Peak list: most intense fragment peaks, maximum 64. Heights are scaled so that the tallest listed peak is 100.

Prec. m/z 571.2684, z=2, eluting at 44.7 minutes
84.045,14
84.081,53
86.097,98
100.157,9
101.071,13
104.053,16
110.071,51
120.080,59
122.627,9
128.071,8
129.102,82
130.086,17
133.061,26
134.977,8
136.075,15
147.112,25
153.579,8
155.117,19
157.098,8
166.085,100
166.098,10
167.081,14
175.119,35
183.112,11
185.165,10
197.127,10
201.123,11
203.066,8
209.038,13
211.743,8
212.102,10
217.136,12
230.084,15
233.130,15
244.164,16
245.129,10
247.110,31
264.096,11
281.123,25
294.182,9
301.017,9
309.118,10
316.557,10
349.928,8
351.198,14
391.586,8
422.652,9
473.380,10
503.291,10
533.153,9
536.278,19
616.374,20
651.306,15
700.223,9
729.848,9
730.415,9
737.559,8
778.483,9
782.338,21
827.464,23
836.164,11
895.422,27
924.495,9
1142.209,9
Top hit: VM[Oxidation]IMDGGAGFK
Confidence: almost certain, 99%
PTMs: oxidation on M2 | Chemical formula: C49H80N12O15S2 | Calculated monoisotopic mass: 1140.5308 Da | Share of listed intensity explained: 41% | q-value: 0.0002 | From protein: Uncharacterized protein (NITMOv2_0181, A0A0K2G6M2) | Neutral mass: 1140.522 Da | Residues the ladder does not order: V1-M2, G6-A8
Ion assignments:
84.045,14 unknown
84.081,53 imm(K-17)
86.097,98 imm(L/I)
100.157,9 unknown
101.071,13 unknown
104.053,16 imm(M)
110.071,51 unknown
120.080,59 imm(F)
122.627,9 unknown
128.071,8 unknown
129.102,82 y1-18
130.086,17 y1-17
133.061,26 unknown
134.977,8 unknown
136.075,15 unknown
147.112,25 y1
153.579,8 unknown
155.117,19 unknown
157.098,8 unknown
166.085,100 unknown
166.098,10 unknown
167.081,14 unknown
175.119,35 unknown
183.112,11 b2-64
185.165,10 unknown
197.127,10 unknown
201.123,11 unknown
203.066,8 unknown
209.038,13 unknown
211.743,8 unknown
212.102,10 unknown
217.136,12 unknown
230.084,15 unknown
233.130,15 unknown
244.164,16 unknown
245.129,10 unknown
247.110,31 b2
264.096,11 unknown
281.123,25 unknown
294.182,9 y2
301.017,9 unknown
309.118,10 unknown
316.557,10 unknown
349.928,8 unknown
351.198,14 y3
391.586,8 unknown
422.652,9 unknown
473.380,10 unknown
503.291,10 unknown
533.153,9 unknown
536.278,19 y6
616.374,20 unknown
651.306,15 y7
700.223,9 unknown
729.848,9 unknown
730.415,9 unknown
737.559,8 unknown
778.483,9 unknown
782.338,21 y8
827.464,23 unknown
836.164,11 unknown
895.422,27 y9
924.495,9 unknown
1142.209,9 unknown

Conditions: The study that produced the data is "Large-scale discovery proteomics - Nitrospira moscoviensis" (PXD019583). The sample comes from Nitrospira moscoviensis. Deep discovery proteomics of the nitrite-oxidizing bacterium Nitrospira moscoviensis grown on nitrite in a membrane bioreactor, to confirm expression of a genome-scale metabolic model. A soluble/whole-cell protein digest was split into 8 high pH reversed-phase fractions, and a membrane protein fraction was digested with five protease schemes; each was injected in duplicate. Sample conditions: run type: fraction series; strain: M-1; genome: NZ_CP011801.1; material: cells; medium: NOB mineral salts medium with nitrite; setting: membrane bioreactor, steady state; extract: soluble protein fraction, high pH reversed-phase fractionated; fraction: high pH fraction 6. The digestion used trypsin. Spectra were acquired on Q Exactive.